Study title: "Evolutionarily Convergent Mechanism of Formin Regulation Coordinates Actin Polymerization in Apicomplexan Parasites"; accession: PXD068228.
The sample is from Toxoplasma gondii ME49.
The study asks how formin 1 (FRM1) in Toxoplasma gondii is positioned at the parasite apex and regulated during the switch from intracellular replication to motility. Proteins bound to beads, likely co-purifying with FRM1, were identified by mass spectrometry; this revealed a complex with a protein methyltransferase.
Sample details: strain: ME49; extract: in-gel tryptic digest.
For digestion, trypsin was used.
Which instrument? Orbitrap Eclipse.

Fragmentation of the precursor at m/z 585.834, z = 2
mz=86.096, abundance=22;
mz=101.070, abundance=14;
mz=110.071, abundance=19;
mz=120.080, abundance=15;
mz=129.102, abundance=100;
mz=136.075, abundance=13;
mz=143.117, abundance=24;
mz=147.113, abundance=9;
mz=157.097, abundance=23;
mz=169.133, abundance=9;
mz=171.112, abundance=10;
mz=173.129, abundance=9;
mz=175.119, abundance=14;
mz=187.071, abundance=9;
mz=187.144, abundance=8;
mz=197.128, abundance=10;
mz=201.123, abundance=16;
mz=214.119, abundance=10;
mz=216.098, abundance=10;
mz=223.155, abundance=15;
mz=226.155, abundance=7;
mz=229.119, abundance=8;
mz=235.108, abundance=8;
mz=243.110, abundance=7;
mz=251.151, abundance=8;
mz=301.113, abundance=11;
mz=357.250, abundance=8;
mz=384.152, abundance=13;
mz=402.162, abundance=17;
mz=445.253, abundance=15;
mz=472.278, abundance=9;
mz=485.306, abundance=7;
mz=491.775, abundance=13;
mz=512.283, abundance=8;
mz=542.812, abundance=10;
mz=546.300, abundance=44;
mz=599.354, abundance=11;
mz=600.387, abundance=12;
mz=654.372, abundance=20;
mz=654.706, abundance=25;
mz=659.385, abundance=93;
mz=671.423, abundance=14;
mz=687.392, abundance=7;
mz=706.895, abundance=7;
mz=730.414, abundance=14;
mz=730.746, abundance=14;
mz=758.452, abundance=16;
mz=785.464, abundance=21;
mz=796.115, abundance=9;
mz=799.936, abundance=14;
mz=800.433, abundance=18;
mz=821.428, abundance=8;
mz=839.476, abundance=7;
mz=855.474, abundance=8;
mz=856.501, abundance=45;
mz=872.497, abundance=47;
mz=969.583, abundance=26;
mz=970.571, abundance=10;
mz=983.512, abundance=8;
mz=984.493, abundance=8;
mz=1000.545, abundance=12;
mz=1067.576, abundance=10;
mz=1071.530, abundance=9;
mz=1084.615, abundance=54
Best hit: GLQNVLTAAQR - 99%
Mods: none
Formula: C49H87N17O16
Explained intensity: 31%
Bonds covered: 7 of 10
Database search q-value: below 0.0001
Organism: Toxoplasma gondii
Precursor neutral mass: 1169.653 Da
Stretches of unproven order: G1-L2, A8-Q10
Ions assigned: Imm-L/I 86.096; Imm-Q 101.070; a2 143.117; b2 171.112; y1 175.119; y4 445.253; y9-H2O++ 491.775; b5 512.283; y5 546.300; y6 659.385; y7 758.452; y8-NH3 855.474; y8 872.497; y9 1000.545